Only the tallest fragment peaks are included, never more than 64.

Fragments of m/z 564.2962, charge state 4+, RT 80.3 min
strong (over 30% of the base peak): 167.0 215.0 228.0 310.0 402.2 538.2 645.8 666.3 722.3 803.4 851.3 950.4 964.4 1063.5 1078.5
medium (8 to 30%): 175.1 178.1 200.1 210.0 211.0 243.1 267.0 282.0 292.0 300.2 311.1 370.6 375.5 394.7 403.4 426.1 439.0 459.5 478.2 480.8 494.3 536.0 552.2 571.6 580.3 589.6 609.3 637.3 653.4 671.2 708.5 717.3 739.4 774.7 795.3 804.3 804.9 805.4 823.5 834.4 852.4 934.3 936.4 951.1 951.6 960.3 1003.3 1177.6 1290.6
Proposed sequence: LEDH[Carbamidomethyl]LEGIINIFHQYSIR
Confidence: 30%
Alternative assignments: [Carbamidomethyl]-LEDHLEGIINIFHQYSIR (25%); LE[Carbamidomethyl]DHLEGIINIFHQYSIR (10%); LED[Carbamidomethyl]HLEGIINIFHQYSIR (10%)
The site of the modification is ambiguous.
Precursor neutral mass: 2253.156 Da
Labelled peaks (first sequence): y_1 = 175.1, a_2 = 215.0, b_2 = 243.1, y_6(2+) = 402.2, b_7(2+) = 426.1, y_4 = 538.2, b_4 = 552.2, y_9-18(2+) = 580.3, y_9(2+) = 589.6, y_10(2+) = 645.8, y_5 = 666.3, b_12-18(2+) = 717.3, y_13(2+) or b_13(2+) = 795.3, y_6 = 803.4, y_6 13C = 804.3, b_7 = 851.3, b_7 13C = 852.4, a_8 = 936.4, y_7 = 950.4, b_8 = 964.4, y_8 = 1063.5, y_9 = 1177.6, y_10 = 1290.6

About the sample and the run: Digestion of the proteins employed trypsin. Fragmentation mode: HCD. Fragment tolerance: 0.5 m/z.